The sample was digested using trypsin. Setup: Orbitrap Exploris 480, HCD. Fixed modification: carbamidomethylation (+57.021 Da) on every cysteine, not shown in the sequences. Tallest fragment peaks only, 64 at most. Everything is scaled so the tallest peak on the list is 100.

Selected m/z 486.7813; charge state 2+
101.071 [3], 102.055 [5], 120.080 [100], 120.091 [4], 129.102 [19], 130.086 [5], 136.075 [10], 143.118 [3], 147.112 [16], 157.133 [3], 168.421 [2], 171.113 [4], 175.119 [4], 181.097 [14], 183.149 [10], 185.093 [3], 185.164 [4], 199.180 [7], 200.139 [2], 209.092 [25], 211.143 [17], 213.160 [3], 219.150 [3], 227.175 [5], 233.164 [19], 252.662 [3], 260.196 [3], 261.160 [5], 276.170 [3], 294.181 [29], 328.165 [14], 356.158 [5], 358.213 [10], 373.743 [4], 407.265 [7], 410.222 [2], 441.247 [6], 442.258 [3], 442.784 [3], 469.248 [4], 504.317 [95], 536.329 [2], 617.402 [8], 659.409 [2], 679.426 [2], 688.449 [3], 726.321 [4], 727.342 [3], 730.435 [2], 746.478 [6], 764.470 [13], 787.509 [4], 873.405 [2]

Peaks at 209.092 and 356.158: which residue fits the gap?
The two peaks differ by 147.066; this matches phenylalanine (F), residue mass 147.068.

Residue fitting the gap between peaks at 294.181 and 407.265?
Observed difference: 113.084. Matching residue: leucine or isoleucine (L/I). Residue mass: 113.084.

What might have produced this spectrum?
1. (pyro)-QPFLPLFK 99%

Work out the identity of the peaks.
y1 = 147.112, y2 = 294.181, y3 = 407.265, y4 = 504.317, y4++ = 252.662, y5 = 617.402, y6 = 764.470, b2 = 209.092, b3 = 356.158, b4 = 469.248, y1-H2O = 129.102, y1-NH3 = 130.086, y2-H2O = 276.170, a2 = 181.097, a3 = 328.165, a4 = 441.247, int LP-CO = 183.149, int LP = 211.143, int FL-CO = 233.164, int FL = 261.160, int PFL = 358.213, imm Q = 101.071, imm F = 120.080

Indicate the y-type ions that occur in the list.
y1, y2, y3, y4, y5 and y6.

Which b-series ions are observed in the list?
b2, b3 and b4.

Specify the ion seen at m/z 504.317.
The m/z 504.317 peak is y4, meaning the last 4 residues (PLFK), charge 1+.